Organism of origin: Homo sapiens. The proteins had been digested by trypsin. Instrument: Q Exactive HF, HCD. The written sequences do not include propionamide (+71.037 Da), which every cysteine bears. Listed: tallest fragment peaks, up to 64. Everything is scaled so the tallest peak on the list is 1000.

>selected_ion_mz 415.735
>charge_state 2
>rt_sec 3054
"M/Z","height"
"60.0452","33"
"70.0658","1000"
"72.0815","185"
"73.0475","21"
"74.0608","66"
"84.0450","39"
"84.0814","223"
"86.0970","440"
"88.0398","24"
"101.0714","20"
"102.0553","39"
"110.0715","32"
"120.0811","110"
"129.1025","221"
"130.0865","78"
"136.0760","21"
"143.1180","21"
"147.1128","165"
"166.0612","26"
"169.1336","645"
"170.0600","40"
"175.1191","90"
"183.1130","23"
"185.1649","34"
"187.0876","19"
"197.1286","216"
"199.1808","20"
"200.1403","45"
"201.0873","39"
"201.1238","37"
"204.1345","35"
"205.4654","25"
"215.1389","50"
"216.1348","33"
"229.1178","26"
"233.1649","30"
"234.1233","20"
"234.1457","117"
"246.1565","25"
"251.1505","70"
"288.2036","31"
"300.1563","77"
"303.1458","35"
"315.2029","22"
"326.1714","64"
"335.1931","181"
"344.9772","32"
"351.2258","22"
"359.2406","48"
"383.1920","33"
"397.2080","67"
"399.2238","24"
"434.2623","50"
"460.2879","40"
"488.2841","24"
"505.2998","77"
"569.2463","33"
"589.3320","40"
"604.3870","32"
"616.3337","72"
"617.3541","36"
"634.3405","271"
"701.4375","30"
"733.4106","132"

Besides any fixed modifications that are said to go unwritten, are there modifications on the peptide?
No, none.

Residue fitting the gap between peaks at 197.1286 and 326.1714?
The distance between the peaks is 129.0428, which fits the residue mass of glutamate (E), 129.0426.

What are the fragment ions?
- 60.0452: imm. S
- 70.0658: imm. P
- 72.0815: imm. V
- 74.0608: imm. T
- 84.0450: imm. E-H2O
- 84.0814: imm. K-NH3
- 102.0553: imm. E
- 129.1025: y1-H2O
- 130.0865: y1-NH3
- 147.1128: y1
- 169.1336: a2
- 183.1130: internal VT-H2O
- 197.1286: b2
- 201.0873: internal EA
- 201.1238: internal VT
- 216.1348: y2-H2O
- 229.1178: internal VE
- 234.1457: y2
- 300.1563: internal VEA
- 326.1714: b3
- 335.1931: y3
- 397.2080: b4
- 399.2238: internal VEAV
- 434.2623: y4
- 505.2998: y5
- 616.3337: y6-H2O
- 634.3405: y6
- 733.4106: y7

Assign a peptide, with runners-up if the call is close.
#1 PVEAVTSK: 0.99

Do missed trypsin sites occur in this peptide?
None.